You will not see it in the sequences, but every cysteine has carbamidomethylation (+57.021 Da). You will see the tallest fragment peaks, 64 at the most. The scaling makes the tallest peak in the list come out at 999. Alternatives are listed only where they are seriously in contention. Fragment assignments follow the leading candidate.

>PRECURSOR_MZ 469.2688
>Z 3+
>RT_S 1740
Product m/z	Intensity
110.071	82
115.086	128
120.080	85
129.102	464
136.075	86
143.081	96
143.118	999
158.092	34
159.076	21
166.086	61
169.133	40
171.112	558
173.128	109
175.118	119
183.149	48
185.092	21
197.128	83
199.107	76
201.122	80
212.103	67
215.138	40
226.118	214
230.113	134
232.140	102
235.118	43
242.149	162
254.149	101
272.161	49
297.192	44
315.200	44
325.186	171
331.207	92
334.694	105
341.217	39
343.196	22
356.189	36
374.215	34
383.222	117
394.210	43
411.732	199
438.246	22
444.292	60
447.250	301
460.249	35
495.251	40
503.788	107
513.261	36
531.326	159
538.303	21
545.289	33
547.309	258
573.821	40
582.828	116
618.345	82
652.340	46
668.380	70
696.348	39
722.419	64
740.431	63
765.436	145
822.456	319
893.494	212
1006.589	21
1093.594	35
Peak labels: 110.071 -> immonium H, 115.086 -> AA-CO internal, 143.081 -> AA internal, 143.118 -> a2, 158.092 -> y1-NH3, 159.076 -> AS internal, 171.112 -> b2, 173.128 -> SL-CO internal, 175.118 -> y1, 201.122 -> SL internal, 212.103 -> AAS-H2O internal, 226.118 -> AGP internal, 230.113 -> AAS internal, 232.140 -> y2, 235.118 -> PH internal, 242.149 -> b3, 254.149 -> ASL-H2O internal, 272.161 -> ASL internal, 331.207 -> y3, 334.694 -> y6++, 343.196 -> LAAS internal, 374.215 -> y7-H2O++, 383.222 -> y7++, 411.732 -> y8++, 438.246 -> b10++, 444.292 -> y4, 447.250 -> y9++, 503.788 -> y10++, 531.326 -> y5, 538.303 -> b12++, 547.309 -> y11++, 573.821 -> y12-H2O++, 582.828 -> y12++, 618.345 -> y13++, 668.380 -> y6, 765.436 -> y7, 822.456 -> y8, 893.494 -> y9, 1006.589 -> y10, 1093.594 -> y11
Match: GLAASLAGPHSIVGR
Posterior probability: 0.99
Modified residues: none
Elemental formula: C61H104N20O18
Theoretical neutral mass: 1404.7837 Da
Mass error: +0.6 ppm
Explained intensity: 76%
Source protein: Extracellular superoxide dismutase [Cu-Zn] (SOD3, P08294)
Location: 162-176
Protein's organism: Homo sapiens
Precursor neutral mass: 1404.785 Da
Residues the ladder does not order: G1-L2

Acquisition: The sample under study is from Homo sapiens. Experimental condition: material: urine; clinical group: healthy; extract: protein fraction (ultrafiltration retentate, digested); fraction: fraction 6; method: LC-MS/MS, Q Exactive. Fragmented using HCD.